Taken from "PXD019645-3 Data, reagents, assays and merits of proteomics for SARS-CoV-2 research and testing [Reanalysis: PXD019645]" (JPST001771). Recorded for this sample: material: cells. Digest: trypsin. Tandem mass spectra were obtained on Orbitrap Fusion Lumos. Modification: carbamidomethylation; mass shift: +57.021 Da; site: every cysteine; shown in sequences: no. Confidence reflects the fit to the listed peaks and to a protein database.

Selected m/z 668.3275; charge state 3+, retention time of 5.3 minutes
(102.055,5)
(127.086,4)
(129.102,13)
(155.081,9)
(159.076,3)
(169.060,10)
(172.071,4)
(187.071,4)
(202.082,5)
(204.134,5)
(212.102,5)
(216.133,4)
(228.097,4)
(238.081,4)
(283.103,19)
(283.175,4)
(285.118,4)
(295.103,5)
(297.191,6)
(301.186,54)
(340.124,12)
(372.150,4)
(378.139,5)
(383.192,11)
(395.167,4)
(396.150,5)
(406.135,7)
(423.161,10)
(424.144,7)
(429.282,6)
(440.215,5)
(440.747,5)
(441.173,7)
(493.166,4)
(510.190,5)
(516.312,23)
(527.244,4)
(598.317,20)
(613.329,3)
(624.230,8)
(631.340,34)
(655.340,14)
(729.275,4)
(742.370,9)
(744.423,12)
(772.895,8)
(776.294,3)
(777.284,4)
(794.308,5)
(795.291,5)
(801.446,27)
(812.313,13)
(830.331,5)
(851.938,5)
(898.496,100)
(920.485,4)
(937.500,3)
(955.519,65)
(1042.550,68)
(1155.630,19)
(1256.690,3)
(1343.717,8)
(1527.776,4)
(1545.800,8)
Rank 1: EGNGTSNSTLSGPGLDSKPGK 99%
Molecular formula: C81H135N25O34 | Monoisotopic mass: 2001.9603 Da | Mass error: +0.2 ppm | Explained intensity: 79% | Observed mass: 2001.961 Da | Residues whose order the peaks leave open: E1-G2, G4-T5, S6-N7, G20-K21
Ion assignments: y2 = 204.134, y3 = 301.186, y4 = 429.282, y5 = 516.312, y6 = 631.340, y7 = 744.423, y8 = 801.446, y9 = 898.496, y10 = 955.519, y11 = 1042.550, y12 = 1155.630, y13 = 1256.690, y14 = 1343.717, y16++ = 772.895, y18++ = 851.938, b2 = 187.071, y1-H2O = 129.102, y3-H2O = 283.175, y6-H2O = 613.329, y9-H2O++ = 440.747, y10-H2O = 937.500, b2-H2O = 169.060, b3-H2O = 283.103, b4-H2O = 340.124, b5-H2O = 441.173, b8-H2O = 729.275, b9-H2O = 830.331, a1 = 102.055, a2 = 159.076, int. GP-CO = 127.086, int. GP = 155.081, int. GN = 172.071, int. SN = 202.082, int. GPG = 212.102, int. SK = 216.133, int. PGLD = 383.192, int. PGLDSK = 598.317